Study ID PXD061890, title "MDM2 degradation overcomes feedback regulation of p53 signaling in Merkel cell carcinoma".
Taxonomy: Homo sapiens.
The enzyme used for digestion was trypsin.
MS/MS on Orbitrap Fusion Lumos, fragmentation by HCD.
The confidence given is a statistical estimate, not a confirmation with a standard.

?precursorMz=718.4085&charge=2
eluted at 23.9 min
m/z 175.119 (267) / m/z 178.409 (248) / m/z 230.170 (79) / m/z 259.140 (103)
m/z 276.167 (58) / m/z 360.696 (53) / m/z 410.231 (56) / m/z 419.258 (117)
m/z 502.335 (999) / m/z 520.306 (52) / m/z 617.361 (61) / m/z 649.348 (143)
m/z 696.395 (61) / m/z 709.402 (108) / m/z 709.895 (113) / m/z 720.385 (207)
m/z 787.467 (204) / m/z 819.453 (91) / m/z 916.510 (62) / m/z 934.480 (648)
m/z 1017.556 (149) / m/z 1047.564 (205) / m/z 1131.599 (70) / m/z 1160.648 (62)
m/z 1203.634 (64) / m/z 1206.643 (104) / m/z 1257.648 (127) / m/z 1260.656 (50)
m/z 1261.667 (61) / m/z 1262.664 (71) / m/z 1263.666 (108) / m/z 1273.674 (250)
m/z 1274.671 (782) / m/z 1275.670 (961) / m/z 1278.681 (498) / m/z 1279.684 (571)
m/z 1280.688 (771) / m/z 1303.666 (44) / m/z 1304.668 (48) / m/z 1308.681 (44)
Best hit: [TMTpro]-NTEAVDLITR
Confidence in the match: 0.99
Modifications: a TMTpro tag on the N-terminus | Calculated mass: 1434.8003 Da | Precursor error: +1.5 ppm | Explained intensity: 42% | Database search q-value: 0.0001 | Observed mass: 1434.802 Da
Peaks accounted for:
502.335: y4
934.480: b6
175.119: y1
720.385: b4
1047.564: b7
787.467: y7
1017.556: y9
649.348: b3
419.258: b1
709.895: precursor-NH3²⁺
709.402: precursor-H2O²⁺
259.140: y2-NH3
819.453: b5
1160.648: b8
916.510: y8
617.361: y5
276.167: y2
520.306: b2